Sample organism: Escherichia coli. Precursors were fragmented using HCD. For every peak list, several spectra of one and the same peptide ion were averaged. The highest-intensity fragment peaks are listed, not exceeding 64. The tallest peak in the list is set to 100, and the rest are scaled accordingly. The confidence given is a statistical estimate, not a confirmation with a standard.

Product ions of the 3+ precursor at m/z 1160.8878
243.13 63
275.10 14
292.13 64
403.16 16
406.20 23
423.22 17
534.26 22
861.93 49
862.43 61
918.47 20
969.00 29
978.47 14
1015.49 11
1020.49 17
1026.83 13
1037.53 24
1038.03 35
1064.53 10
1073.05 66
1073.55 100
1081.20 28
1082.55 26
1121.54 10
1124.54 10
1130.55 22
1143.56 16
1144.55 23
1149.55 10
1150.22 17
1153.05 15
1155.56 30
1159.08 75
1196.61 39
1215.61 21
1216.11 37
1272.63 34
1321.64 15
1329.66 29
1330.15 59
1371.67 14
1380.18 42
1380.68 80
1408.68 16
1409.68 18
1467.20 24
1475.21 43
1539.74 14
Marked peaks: [(243.13, "b2"), (403.16, "WTN[+0.9840] internal"), (406.20, "b3"), (534.26, "b4"), (861.93, "y16^2"), (862.43, "y16^2+i"), (918.47, "y17^2"), (969.00, "y18^2"), (1037.53, "y19^2"), (1038.03, "y19^2+i"), (1073.05, "y20^2"), (1073.55, "y20^2+i"), (1130.55, "y21^2"), (1159.08, "y22^2"), (1196.61, "y11"), (1215.61, "y23^2"), (1216.11, "y23^2+i"), (1321.64, "y25-H2O^2"), (1408.68, "y13"), (1409.68, "y13+i")]
Top hit: LEYQWTN[+0.9840]N[+0.9840]IGDAHTIGTRPDNGMLSLGVSYR
Conf.: moderate
Alternatives: LEYQ[+0.9840]WTN[+0.9840]NIGDAHTIGTRPDNGMLSLGVSYR, very weak
Protein: Outer membrane protein A (ompA, P0A910)
Protein positions: 160-190
Species: Escherichia coli